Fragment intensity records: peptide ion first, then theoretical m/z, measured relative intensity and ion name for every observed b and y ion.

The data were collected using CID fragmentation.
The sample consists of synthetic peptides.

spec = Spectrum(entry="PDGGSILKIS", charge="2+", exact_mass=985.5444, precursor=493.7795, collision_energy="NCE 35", moz=[213.087, 219.134, 270.108, 327.130, 347.229, 384.716, 387.740, 414.162, 441.258, 460.313, 527.246, 573.397, 640.330, 660.429, 717.451, 768.425, 774.472, 881.509, 889.499], I=[10, 13, 3, 5, 12, 5, 4, 4, 100, 11, 6, 5, 21, 4, 2, 42, 18, 7, 7], label=["b2", "y2", "b3", "b4", "y3", "b8^2+", "y8^2+", "b5", "b9^2+", "y4", "b6", "y5", "b7", "y6", "y7", "b8", "y8", "b9", "y9"])

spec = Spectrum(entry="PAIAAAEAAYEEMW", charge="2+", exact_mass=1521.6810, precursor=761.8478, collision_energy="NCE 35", moz=[282.181, 336.138, 353.218, 424.255, 465.180, 495.293, 594.223, 624.335, 695.372, 766.409, 828.323, 899.360, 929.473, 1028.403, 1058.515, 1099.440, 1170.477, 1187.558, 1241.514, 1318.598], I=[9, 21, 8, 14, 16, 25, 100, 61, 78, 10, 44, 42, 89, 25, 32, 22, 10, 63, 19, 95], label=["b3", "y2", "b4", "b5", "y3", "b6", "y4", "b7", "b8", "b9", "y6", "y7", "b10", "y8", "b11", "y9", "y10", "b12", "y11", "b13"])

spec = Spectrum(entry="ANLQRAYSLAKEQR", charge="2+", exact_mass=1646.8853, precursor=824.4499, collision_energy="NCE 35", moz=[299.171, 303.178, 416.238, 427.230, 432.220, 497.769, 509.277, 533.288, 560.315, 583.331, 608.844, 611.339, 631.352, 654.368, 673.365, 675.368, 731.910, 737.394, 744.436, 788.931, 817.432, 831.468, 904.464, 994.532, 1017.548, 1065.569, 1088.585, 1216.680, 1345.722, 1473.781], I=[5, 71, 6, 2, 8, 2, 1, 2, 15, 22, 2, 9, 27, 6, 19, 18, 25, 7, 18, 24, 17, 17, 9, 37, 24, 70, 39, 54, 100, 26], label=["b3", "y2", "y7^2+", "b4", "y3", "y8^2+", "b9^2+", "y9^2+", "y4", "b5", "b11^2+", "y10^2+", "y5", "b6", "b12^2+", "y11^2+", "y12^2+", "b13^2+", "y6", "y13^2+", "b7", "y7", "b8", "y8", "b9", "y9", "b10", "b11", "b12", "b13"])

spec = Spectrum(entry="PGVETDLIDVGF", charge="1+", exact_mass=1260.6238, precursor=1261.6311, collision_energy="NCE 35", moz=[383.193, 484.240, 599.267, 663.371, 712.351, 825.435, 879.446, 940.462, 1039.531, 1096.552], I=[6, 3, 24, 1, 27, 49, 1, 100, 99, 23], label=["b4", "b5", "b6", "y6", "b7", "b8", "y8", "b9", "b10", "b11"])

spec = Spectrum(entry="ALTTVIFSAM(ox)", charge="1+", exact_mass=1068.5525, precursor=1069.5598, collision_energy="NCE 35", moz=[324.122, 471.191, 486.292, 584.275, 599.376, 683.343, 746.445, 784.391, 833.477, 885.439, 904.514], I=[6, 100, 24, 91, 59, 50, 100, 15, 65, 41, 100], label=["y3", "y4", "b5", "y5", "b6", "y6", "b7", "y7", "b8", "y8", "b9"])

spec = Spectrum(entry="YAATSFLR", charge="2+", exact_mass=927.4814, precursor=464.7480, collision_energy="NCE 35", moz=[175.119, 235.108, 261.655, 288.203, 306.145, 347.698, 407.193, 435.271, 494.225, 522.303, 623.351, 694.388, 754.377, 765.425], I=[2, 42, 3, 2, 14, 2, 8, 7, 3, 18, 27, 100, 2, 7], label=["y1", "b2", "y4^2+", "y2", "b3", "y6^2+", "b4", "y3", "b5", "y4", "y5", "y6", "b7", "y7"])

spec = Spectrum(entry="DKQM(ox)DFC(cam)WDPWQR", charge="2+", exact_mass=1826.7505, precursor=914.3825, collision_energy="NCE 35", moz=[372.188, 489.257, 519.223, 586.310, 634.250, 655.275, 701.337, 763.297, 781.319, 792.822, 827.327, 856.869, 887.416, 941.349, 1047.447, 1127.428, 1194.515, 1242.455, 1309.542, 1456.577, 1584.636, 1653.646], I=[1, 2, 1, 100, 9, 1, 10, 3, 3, 3, 1, 14, 7, 2, 10, 7, 17, 58, 4, 3, 1, 2], label=["b3", "y3", "b4", "y4", "b5", "y9^2+", "y5", "b11^2+", "b6", "y11^2+", "b12^2+", "y12^2+", "y6", "b7", "y7", "b8", "y8", "b9", "y9", "y10", "y11", "b12"])

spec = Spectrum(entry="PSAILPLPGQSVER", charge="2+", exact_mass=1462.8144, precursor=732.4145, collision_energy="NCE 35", moz=[256.129, 369.213, 386.701, 482.297, 491.769, 548.311, 579.350, 675.342, 683.888, 692.434, 772.395, 885.479, 982.532, 1061.599, 1095.616, 1208.700], I=[4, 12, 1, 20, 2, 3, 2, 2, 3, 8, 17, 3, 100, 1, 14, 2], label=["b3", "b4", "y7^2+", "b5", "y9^2+", "y10^2+", "b6", "y6", "y13^2+", "b7", "y7", "y8", "y9", "b11", "y10", "y11"])

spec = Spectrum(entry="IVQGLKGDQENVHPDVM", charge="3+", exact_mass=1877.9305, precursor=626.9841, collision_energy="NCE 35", moz=[213.160, 249.127, 341.218, 398.240, 461.206, 470.713, 511.324, 534.743, 591.809, 592.256, 598.265, 641.344, 684.814, 697.334, 709.873, 741.356, 769.867, 811.377, 815.913, 833.896, 865.447, 883.431, 939.526, 940.419, 1068.478], I=[12, 1, 9, 1, 10, 3, 2, 9, 4, 4, 11, 6, 4, 4, 23, 6, 45, 8, 14, 100, 71, 13, 1, 3, 1], label=["b2", "y2", "b3", "b4", "y4", "y8^2+", "b5", "y9^2+", "b11^2+", "y10^2+", "y5", "b12^2+", "y12^2+", "y6", "b13^2+", "y13^2+", "y14^2+", "y7", "b15^2+", "y15^2+", "b16^2+", "y16^2+", "b9", "y8", "y9"])

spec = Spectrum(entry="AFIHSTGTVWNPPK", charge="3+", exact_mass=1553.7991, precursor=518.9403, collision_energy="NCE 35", moz=[219.113, 244.166, 321.174, 341.218, 370.708, 408.206, 421.232, 455.261, 457.740, 469.256, 500.267, 550.780, 607.801, 612.312, 641.341, 656.328, 657.336, 668.854, 704.854, 714.357, 740.409, 815.405, 914.473], I=[4, 2, 16, 25, 19, 6, 3, 20, 36, 2, 1, 8, 17, 1, 100, 3, 2, 16, 3, 3, 10, 15, 10], label=["b2", "y2", "y5^2+", "y3", "y6^2+", "b8^2+", "y7^2+", "y4", "b9^2+", "b4", "y9^2+", "b10^2+", "b11^2+", "y11^2+", "y5", "b12^2+", "b6", "y12^2+", "b13^2+", "b7", "y6", "b8", "b9"])

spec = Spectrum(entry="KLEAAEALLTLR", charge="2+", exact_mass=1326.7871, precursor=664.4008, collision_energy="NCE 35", moz=[242.186, 288.203, 357.195, 371.229, 389.251, 442.266, 443.771, 470.279, 502.335, 513.303, 543.811, 577.345, 600.353, 615.419, 642.346, 686.456, 713.383, 815.499, 826.467, 886.536, 939.551, 957.573, 1040.599, 1086.615, 1153.683, 1199.699], I=[11, 7, 3, 12, 25, 11, 5, 1, 30, 22, 2, 2, 4, 34, 30, 57, 13, 60, 18, 63, 22, 75, 5, 100, 8, 57], label=["b2", "y2", "b7^2+", "b3", "y3", "b4", "y8^2+", "b9^2+", "y4", "b5", "y10^2+", "b11^2+", "y11^2+", "y5", "b6", "y6", "b7", "y7", "b8", "y8", "b9", "y9", "b10", "y10", "b11", "y11"])

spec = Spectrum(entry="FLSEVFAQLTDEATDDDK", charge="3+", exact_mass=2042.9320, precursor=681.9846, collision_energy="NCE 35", moz=[261.160, 262.140, 332.643, 348.192, 377.167, 397.164, 454.678, 477.234, 492.194, 505.201, 561.743, 576.303, 593.241, 625.773, 661.291, 664.278, 723.371, 734.826, 784.360, 793.321, 794.408, 848.881, 892.397, 908.348, 922.467, 948.939, 1009.396, 1035.551, 1122.480, 1136.599], I=[29, 10, 3, 6, 6, 10, 6, 10, 3, 6, 13, 29, 26, 23, 26, 97, 32, 19, 13, 16, 19, 6, 100, 35, 42, 3, 16, 16, 6, 3], label=["b2", "y2", "y6^2+", "b3", "y3", "y7^2+", "y8^2+", "b4", "y4", "y9^2+", "y10^2+", "b5", "y5", "y11^2+", "y12^2+", "y6", "b6", "y13^2+", "y14^2+", "y7", "b7", "y15^2+", "y16^2+", "y8", "b8", "y17^2+", "y9", "b9", "y10", "b10"])

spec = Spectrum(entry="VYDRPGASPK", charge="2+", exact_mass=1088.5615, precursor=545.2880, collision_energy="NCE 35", moz=[244.166, 263.139, 278.658, 331.198, 356.709, 378.166, 414.222, 423.709, 472.235, 495.754, 534.267, 556.309, 631.320, 688.341, 712.410, 759.378, 827.437, 846.410, 943.463, 990.500], I=[41, 9, 2, 13, 61, 9, 14, 4, 7, 41, 24, 24, 2, 4, 21, 31, 38, 100, 5, 9], label=["y2", "b2", "y6^2+", "y3", "y7^2+", "b3", "y8^2+", "b8^2+", "b9^2+", "y9^2+", "b4", "y6", "b5", "b6", "y7", "b7", "y8", "b8", "b9", "y9"])

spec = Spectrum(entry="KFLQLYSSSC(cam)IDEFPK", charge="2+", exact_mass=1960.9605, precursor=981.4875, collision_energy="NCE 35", moz=[389.255, 391.234, 484.266, 517.313, 520.277, 527.782, 541.745, 585.261, 607.797, 630.397, 635.304, 664.339, 666.792, 721.853, 723.334, 748.388, 786.374, 787.364, 793.461, 843.906, 859.908, 880.493, 908.418, 917.440, 967.525, 995.450, 1054.557, 1082.482, 1169.514, 1214.587, 1327.672, 1332.578, 1442.698, 1445.662, 1571.741, 1573.720, 1686.804, 1718.809, 1815.862, 1833.873], I=[6, 9, 1, 8, 19, 2, 2, 2, 2, 13, 11, 7, 5, 2, 4, 7, 7, 2, 27, 2, 4, 12, 18, 100, 7, 19, 5, 31, 79, 6, 11, 82, 43, 34, 15, 13, 12, 46, 2, 7], label=["b3", "y3", "b8^2+", "b4", "y4", "b9^2+", "y9^2+", "y10^2+", "b10^2+", "b5", "y5", "b11^2+", "y11^2+", "b12^2+", "y12^2+", "y6", "b13^2+", "y13^2+", "b6", "y14^2+", "b14^2+", "b7", "y7", "y15^2+", "b8", "y8", "b9", "y9", "y10", "b10", "b11", "y11", "b12", "y12", "b13", "y13", "y14", "b14", "b15", "y15"])